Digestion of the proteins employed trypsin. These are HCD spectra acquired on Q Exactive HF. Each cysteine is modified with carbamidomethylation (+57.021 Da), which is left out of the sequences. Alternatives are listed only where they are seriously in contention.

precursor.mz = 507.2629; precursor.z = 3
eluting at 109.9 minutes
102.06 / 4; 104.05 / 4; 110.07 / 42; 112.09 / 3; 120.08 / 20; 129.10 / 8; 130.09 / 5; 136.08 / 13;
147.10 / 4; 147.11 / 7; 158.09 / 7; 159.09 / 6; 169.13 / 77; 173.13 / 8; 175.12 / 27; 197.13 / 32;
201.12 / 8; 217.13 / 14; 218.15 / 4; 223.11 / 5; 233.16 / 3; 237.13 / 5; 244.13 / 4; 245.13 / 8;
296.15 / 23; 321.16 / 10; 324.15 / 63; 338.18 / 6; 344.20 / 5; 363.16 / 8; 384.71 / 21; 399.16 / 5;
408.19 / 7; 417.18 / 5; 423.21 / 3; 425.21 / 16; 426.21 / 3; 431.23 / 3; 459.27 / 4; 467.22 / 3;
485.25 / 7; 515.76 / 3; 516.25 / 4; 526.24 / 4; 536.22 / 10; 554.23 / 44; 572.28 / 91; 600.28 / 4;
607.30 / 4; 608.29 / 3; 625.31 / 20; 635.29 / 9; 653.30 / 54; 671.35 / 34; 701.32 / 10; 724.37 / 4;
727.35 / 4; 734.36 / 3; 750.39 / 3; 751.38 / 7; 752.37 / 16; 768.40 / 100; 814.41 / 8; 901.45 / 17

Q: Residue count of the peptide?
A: It contains 12 residues.

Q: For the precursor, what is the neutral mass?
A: Result 1518.767 Da; calc: (m/z − 1.00728) × 3.

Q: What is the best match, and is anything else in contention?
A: HWTEVVPVFSYR (near certain, 99%)

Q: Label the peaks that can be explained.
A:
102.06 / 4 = immonium E; 104.05 / 4 = ?; 110.07 / 42 = immonium H; 112.09 / 3 = immonium R-NH3; 120.08 / 20 = immonium F; 129.10 / 8 = ?; 130.09 / 5 = ?; 136.08 / 13 = immonium Y;
147.10 / 4 = ?; 147.11 / 7 = ?; 158.09 / 7 = y1-NH3; 159.09 / 6 = immonium W; 169.13 / 77 = VP-CO internal; 173.13 / 8 = ?; 175.12 / 27 = y1; 197.13 / 32 = VP internal;
201.12 / 8 = ?; 217.13 / 14 = ?; 218.15 / 4 = ?; 223.11 / 5 = ?; 233.16 / 3 = ?; 237.13 / 5 = ?; 244.13 / 4 = ?; 245.13 / 8 = ?;
296.15 / 23 = a2; 321.16 / 10 = y2-NH3; 324.15 / 63 = b2; 338.18 / 6 = y2; 344.20 / 5 = PVF internal; 363.16 / 8 = ?; 384.71 / 21 = y6++; 399.16 / 5 = WTE-H2O internal;
408.19 / 7 = y3-NH3; 417.18 / 5 = WTE internal; 423.21 / 3 = ?; 425.21 / 16 = y3; 426.21 / 3 = ?; 431.23 / 3 = PVFS internal; 459.27 / 4 = ?; 467.22 / 3 = ?;
485.25 / 7 = ?; 515.76 / 3 = ?; 516.25 / 4 = WTEV internal; 526.24 / 4 = a4; 536.22 / 10 = b4-H2O; 554.23 / 44 = b4; 572.28 / 91 = y4; 600.28 / 4 = ?;
607.30 / 4 = ?; 608.29 / 3 = ?; 625.31 / 20 = a5; 635.29 / 9 = b5-H2O; 653.30 / 54 = b5; 671.35 / 34 = y5; 701.32 / 10 = ?; 724.37 / 4 = a6;
727.35 / 4 = ?; 734.36 / 3 = b6-H2O; 750.39 / 3 = ?; 751.38 / 7 = y6-NH3; 752.37 / 16 = b6; 768.40 / 100 = y6; 814.41 / 8 = ?; 901.45 / 17 = ?

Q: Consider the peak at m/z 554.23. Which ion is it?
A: m/z 554.23 is labelled b4, which refers to the first 4 residues (HWTE), charge 1+.

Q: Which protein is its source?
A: AAA+ ATPase domain-containing protein (CHLRE_14g627576v5, A0A2K3CYE9), residues 2097 to 2108.

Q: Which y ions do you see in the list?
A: y1, y2, y3, y4, y5 and y6.